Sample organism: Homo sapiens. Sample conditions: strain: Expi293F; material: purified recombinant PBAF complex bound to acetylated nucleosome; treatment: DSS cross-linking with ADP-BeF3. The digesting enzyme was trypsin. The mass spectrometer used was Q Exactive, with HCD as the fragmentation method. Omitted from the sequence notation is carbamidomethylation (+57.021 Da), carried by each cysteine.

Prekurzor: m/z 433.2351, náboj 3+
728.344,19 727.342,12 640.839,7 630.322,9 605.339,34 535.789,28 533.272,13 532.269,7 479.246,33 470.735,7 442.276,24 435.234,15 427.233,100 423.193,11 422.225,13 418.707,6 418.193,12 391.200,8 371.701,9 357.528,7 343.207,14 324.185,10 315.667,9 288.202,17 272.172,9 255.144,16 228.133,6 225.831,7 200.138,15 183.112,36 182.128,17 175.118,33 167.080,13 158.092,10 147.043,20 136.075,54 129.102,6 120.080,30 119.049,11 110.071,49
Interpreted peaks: y1 = 175.118 | y2 = 272.172 | y3 = 343.207 | y4 = 442.276 | y5 = 605.339 | y6++ = 371.701 | y7++ = 422.225 | y8++ = 479.246 | y9++ = 535.789 | y9+++ = 357.528 | b2 = 228.133 | y1-NH3 = 158.092 | y2-NH3 = 255.144 | y8-NH3++ = 470.735 | a2 = 200.138 | precursor-H2O+++ = 427.233 | imm H = 110.071 | imm Y = 136.075
What it could be:
  QVLNTHYVAPR (confidence 99%)
PTMs: none
Formula: C58H92N18O16
Calculated monoisotopic mass: 1296.6939 Da
Precursor error: -8.0 ppm
Cleavages seen: 9 of 10
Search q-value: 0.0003
Precursor neutral mass: 1296.683 Da
Specificity: one end was not made by the enzyme